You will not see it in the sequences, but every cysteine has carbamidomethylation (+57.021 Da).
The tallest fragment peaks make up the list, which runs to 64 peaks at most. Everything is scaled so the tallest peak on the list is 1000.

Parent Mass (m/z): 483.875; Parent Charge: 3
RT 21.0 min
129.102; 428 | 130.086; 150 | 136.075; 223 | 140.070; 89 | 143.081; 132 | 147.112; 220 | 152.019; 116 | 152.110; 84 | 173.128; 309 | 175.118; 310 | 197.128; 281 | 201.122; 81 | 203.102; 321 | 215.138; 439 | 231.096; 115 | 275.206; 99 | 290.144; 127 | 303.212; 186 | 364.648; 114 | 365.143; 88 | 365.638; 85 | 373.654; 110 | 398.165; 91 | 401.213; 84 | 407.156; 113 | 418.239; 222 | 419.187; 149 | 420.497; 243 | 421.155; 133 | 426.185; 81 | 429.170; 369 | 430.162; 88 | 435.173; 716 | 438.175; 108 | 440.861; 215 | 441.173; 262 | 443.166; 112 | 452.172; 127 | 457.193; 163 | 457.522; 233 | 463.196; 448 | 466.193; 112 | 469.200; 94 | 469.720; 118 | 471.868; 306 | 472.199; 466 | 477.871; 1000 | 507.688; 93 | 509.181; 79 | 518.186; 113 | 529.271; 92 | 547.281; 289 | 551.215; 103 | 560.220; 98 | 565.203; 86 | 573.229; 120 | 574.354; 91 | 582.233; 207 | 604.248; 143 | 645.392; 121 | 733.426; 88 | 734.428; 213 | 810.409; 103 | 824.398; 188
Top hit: ELTYQTEEDRK with a calcium ion in place of two protons (+37.947 Da); the site is not settled
Match confidence: fair
Not ruled out: -
Precursor neutral mass: 1448.603 Da
Fragment matches:
147.112  y(1) +K
303.212  y(2) +R
152.110  y(2)++
418.239  y(3) +D
547.281  y(4) +E
604.248  y(9)++
440.861  y(10)+++ +L
129.102  y(1)-H2O
130.086  y(1)-NH3
401.213  y(3)-NH3
529.271  y(4)-H2O
215.138  a(2)
477.871  precursor-H2O+++
136.075  immonium Y

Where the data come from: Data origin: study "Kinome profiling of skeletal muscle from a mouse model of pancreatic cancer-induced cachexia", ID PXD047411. Organism: Mus musculus. Recorded for this sample: strain: C57BL/6J; material: quadriceps muscle; extract: multiplexed kinase inhibitor bead enrichment. The proteins were cleaved with trypsin. Recorded with HCD fragmentation (instrument: Q Exactive HF).